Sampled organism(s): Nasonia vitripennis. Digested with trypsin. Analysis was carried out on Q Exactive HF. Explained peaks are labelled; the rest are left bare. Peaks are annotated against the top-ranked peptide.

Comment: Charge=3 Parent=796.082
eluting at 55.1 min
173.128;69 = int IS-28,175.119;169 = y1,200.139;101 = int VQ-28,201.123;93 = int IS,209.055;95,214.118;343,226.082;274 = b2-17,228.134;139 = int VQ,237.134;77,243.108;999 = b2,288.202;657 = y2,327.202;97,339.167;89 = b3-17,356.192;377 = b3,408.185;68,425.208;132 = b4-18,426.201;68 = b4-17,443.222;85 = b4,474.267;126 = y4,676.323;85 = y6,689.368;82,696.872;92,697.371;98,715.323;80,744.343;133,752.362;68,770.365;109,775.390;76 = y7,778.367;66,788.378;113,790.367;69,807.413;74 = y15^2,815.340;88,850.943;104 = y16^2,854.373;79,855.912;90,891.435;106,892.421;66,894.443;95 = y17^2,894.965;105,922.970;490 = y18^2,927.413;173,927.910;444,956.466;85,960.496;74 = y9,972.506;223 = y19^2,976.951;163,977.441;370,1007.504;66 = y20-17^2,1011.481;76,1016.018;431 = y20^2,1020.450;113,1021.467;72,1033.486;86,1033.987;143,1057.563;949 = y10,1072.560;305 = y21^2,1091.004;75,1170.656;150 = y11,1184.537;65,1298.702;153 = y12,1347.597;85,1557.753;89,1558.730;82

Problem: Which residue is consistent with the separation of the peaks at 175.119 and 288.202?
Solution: Observed difference: 113.083. Matching residue: leucine or isoleucine (L/I). Residue mass: 113.084.

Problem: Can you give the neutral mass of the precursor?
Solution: 2385.224 Da. Working: subtract the proton mass 1.00728 from the m/z, then multiply by 3.

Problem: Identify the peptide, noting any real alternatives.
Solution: NQISVGSSSEVQLPGKVSDADIR
Estimated probability: 99%

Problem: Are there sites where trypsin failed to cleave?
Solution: 1 in total, after K16.

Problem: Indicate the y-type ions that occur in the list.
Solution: y1, y2, y4, y6, y7, y9, y10, y11, y12, y15, y16, y17, y18, y19, y20 and y21.

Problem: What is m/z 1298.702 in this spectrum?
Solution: m/z 1298.702, ion y12, the last 12 residues (QLPGKVSDADIR), charge 1+.

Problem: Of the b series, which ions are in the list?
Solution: b2, b3 and b4.